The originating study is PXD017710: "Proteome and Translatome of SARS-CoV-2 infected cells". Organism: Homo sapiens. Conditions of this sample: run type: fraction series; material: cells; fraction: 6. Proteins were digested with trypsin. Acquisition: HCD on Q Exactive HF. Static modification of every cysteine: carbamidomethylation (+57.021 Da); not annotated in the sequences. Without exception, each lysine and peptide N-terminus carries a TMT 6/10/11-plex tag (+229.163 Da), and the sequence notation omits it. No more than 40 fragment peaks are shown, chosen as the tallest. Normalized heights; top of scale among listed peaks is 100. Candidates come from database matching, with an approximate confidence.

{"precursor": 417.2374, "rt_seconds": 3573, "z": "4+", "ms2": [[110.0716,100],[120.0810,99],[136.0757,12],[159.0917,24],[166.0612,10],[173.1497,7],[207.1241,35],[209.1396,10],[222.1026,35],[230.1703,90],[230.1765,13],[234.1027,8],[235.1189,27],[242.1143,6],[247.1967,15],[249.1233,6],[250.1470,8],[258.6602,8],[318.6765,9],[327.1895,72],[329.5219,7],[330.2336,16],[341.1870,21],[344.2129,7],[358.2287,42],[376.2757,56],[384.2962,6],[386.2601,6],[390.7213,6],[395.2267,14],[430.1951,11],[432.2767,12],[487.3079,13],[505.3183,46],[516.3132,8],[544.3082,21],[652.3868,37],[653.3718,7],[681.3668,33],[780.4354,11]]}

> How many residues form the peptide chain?
It has 9 residues.

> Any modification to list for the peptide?
Modifications to report: none.

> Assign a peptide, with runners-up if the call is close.
QWHVPHFEK [almost certain]

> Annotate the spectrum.
110.0716 (imm. H) | 120.0810 (imm. F) | 159.0917 (imm. W) | 207.1241 (internal PH-28) | 230.1703 (intact tag) | 235.1189 (internal PH) | 330.2336 (a1) | 341.1870 (b3(2+)) | 358.2287 (b1) | 376.2757 (y1) | 390.7213 (b4(2+)) | 395.2267 (y4(2+)) | 487.3079 (y2-18) | 505.3183 (y2) | 516.3132 (a2) | 544.3082 (b2) | 652.3868 (y3) | 653.3718 (a3) | 681.3668 (b3) | 780.4354 (b4)

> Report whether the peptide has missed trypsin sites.
There are none.

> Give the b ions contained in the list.
b1, b2, b3 and b4.

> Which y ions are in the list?
y1, y2, y3 and y4.